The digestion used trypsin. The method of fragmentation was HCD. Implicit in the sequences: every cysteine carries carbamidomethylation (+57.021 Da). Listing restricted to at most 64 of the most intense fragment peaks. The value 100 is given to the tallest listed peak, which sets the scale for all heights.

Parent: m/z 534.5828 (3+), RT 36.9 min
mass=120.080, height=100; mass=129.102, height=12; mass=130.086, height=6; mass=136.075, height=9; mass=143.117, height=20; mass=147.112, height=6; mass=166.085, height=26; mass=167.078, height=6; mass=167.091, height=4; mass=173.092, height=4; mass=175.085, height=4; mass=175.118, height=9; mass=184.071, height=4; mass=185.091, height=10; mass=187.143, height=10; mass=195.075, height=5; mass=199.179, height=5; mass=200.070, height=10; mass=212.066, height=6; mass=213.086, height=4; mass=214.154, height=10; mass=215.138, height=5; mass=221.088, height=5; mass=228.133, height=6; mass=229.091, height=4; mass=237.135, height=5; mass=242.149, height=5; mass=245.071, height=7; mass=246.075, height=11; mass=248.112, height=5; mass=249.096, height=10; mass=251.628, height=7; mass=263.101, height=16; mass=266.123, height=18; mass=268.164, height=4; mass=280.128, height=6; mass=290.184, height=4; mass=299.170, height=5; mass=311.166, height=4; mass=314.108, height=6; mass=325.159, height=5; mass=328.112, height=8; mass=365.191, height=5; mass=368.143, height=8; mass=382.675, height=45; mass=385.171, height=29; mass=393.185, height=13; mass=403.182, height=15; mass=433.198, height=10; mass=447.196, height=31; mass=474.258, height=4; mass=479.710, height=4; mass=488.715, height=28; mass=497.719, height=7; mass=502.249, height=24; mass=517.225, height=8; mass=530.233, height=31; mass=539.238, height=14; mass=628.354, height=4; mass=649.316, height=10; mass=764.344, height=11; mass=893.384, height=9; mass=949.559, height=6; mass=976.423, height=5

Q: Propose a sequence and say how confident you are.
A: HQHVFDETTLNNF
Certainty: confident, 99%

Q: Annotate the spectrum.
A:
120.080 → imm(F)
166.085 → y1
167.091 → y1 iso1
187.143 → TL-CO internal
215.138 → TL internal
228.133 → LN internal
229.091 → NN internal
237.135 → HV internal
248.112 → b2-H2O
249.096 → b2-NH3
251.628 → b4^2
263.101 → y2-NH3
266.123 → b2
280.128 → y2
325.159 → b5^2
365.191 → QHV internal
382.675 → b6^2
385.171 → b3-H2O
403.182 → b3
447.196 → b7^2
474.258 → a4
488.715 → b8-H2O^2
497.719 → b8^2
502.249 → b4
539.238 → b9-H2O^2
649.316 → b5
764.344 → b6
893.384 → b7
976.423 → b8-H2O

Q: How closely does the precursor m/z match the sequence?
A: From the calculated m/z, 534.5829, an error of -0.3 ppm follows.

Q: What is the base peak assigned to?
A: You are looking at imm(F) at m/z 120.080, which corresponds to the immonium ion of phenylalanine.

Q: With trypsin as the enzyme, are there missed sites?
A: No missed cleavages.

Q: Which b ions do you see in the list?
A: b2, b3, b4, b5, b6, b7 and b8.